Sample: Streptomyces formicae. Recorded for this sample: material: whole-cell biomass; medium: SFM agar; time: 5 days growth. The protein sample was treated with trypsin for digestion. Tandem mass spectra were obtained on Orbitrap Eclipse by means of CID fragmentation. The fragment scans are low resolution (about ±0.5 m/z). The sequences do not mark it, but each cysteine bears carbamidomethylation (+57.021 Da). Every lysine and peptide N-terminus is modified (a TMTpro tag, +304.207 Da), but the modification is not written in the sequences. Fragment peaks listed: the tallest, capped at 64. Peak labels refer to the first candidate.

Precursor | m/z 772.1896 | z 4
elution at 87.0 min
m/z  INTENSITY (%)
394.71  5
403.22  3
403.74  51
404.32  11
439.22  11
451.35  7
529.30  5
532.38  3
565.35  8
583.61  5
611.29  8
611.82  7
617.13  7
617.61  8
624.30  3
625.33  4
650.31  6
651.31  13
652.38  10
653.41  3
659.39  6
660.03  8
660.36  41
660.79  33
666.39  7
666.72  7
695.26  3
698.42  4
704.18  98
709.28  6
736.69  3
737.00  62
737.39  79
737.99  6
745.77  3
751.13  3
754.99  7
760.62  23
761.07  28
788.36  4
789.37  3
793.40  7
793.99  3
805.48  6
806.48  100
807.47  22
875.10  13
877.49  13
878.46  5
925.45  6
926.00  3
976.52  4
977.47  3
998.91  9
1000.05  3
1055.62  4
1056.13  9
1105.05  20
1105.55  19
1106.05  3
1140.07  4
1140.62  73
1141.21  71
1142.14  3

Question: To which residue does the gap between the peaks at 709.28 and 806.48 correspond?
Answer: The gap amounts to 97.20; the matching residue is proline (P) at residue mass 97.05.

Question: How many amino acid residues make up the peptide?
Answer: The peptide has 20 residues.

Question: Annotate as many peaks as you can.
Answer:
mz,ion
451.35,y1 +K
565.35,y2 +N
709.28,y4 +GS
806.48,y5 +P
403.74,y5 2+
877.49,y6 +A
439.22,y6 2+
976.52,y7 +V
751.13,y11 2+
875.10,b10 2+
998.91,b12 2+ +TF
1055.62,b13 2+ +I
1105.05,b14 2+ +V
1140.62,b15 2+ +A
807.47,y5 isotope
878.46,y6 isotope
977.47,y7 isotope

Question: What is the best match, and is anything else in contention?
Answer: SYALLDEGKYTFIVAPGSNK [0.99]

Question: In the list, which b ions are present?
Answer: b10, b12, b13, b14 and b15.